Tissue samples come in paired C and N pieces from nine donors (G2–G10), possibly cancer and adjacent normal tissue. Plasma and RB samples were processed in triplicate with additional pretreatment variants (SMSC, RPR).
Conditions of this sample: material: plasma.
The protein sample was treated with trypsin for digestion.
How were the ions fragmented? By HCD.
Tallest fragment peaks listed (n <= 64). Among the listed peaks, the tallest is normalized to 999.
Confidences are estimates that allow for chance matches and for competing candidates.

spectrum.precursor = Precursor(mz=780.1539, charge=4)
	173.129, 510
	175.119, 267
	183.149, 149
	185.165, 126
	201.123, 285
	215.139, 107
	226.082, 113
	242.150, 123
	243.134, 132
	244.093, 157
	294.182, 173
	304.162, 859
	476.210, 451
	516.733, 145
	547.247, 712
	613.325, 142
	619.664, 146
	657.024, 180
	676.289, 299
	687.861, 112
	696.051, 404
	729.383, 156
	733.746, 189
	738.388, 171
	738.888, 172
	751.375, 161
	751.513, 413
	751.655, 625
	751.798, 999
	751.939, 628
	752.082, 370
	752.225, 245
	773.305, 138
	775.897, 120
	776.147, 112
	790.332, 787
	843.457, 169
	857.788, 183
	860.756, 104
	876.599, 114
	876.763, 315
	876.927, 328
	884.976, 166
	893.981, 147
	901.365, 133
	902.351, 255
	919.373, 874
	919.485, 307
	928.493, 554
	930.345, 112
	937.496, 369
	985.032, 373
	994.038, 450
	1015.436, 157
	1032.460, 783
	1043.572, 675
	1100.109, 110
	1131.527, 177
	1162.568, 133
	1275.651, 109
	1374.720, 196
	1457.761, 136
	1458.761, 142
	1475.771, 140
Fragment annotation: y1 = 175.119, y2 = 304.162, y4 = 476.210, y5 = 547.247, y6 = 676.289, y7 = 790.332, y8 = 919.373, y9 = 1032.460, y9(2+) = 516.733, y10 = 1131.527, b2 = 201.123, b10 = 1162.568, b11 = 1275.651, b12 = 1374.720, b12(2+) = 687.861, b13 = 1475.771, b13(2+) = 738.388, b15(2+) = 843.457, b16(2+) = 893.981, b17(2+) = 937.496, b18(2+) = 994.038, b19(2+) = 1043.572, b19(3+) = 696.051, b20(2+) = 1100.109, b20(3+) = 733.746, b23(3+) = 857.788, y7-17 = 773.305, y8-18 = 901.365, y8-17 = 902.351, y9-17 = 1015.436, b13-18 = 1457.761, b13-18(2+) = 729.383, b16-18(2+) = 884.976, b17-18(2+) = 928.493, b18-18(2+) = 985.032, a2 = 173.129, precursor-17(4+) = 775.897, internal LT = 215.139, internal EN-18 = 226.082, internal LQ = 242.150, internal IE = 243.134, internal EN = 244.093, b13(2+) isotope = 738.888, precursor-17(4+) isotope = 776.147, b13-18 isotope = 1458.761
Putative peptide: SILQMSLDHHIVTPLTSLVIENEAGDER, probability 0.99
Formula: C134H221N37O46S | Calculated monoisotopic mass: 3116.5812 Da | Precursor error: +1.7 ppm | Matched intensity: 70% | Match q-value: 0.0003 | Neutral mass: 3116.586 Da | Order not fixed by the main ion series: S1-I2, L3-H10, P14-L15, G25-D26